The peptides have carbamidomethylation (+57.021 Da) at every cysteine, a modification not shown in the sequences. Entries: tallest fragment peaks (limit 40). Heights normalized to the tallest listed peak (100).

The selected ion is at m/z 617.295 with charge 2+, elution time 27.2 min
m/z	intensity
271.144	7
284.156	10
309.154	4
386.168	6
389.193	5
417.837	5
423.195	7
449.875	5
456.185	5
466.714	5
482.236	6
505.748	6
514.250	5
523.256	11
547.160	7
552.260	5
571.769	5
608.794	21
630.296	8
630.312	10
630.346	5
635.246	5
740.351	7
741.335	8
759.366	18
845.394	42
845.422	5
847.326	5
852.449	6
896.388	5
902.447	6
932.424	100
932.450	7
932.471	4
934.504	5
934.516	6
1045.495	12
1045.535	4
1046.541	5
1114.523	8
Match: TSISSQY(+79.97)VIR
Reliability: 0.99
Also possible: none
Elemental formula: C50H85N14O20P
Monoisotopic mass: 1232.5802 Da
Cleavages seen: 5 of 9
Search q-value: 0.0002
Neutral mass: 1232.575 Da
Residues the ladder does not order: T1-S2, S5-Q6, V8-R10
Fragment assignments: 630.296 y4, 845.394 y6, 423.195 y6++, 932.424 y7, 466.714 y7++, 1045.495 y8, 523.256 y8++, 847.326 b7, 741.335 y5-NH3, 514.250 y8-H2O++, 1114.523 y9-H2O, 284.156 b3-H2O, 608.794 precursor-NH3++, 456.185 Y(+79.97)VI internal

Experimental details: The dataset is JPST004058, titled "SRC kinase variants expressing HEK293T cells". The sample originates from Homo sapiens. HEK293T cells expressing GFP-fused SRC kinase domain variants were compared with GFP-only control cells. Phosphopeptides were enriched and analysed by phosphoproteomics to study the effects of the variants. The digest was prepared with trypsin.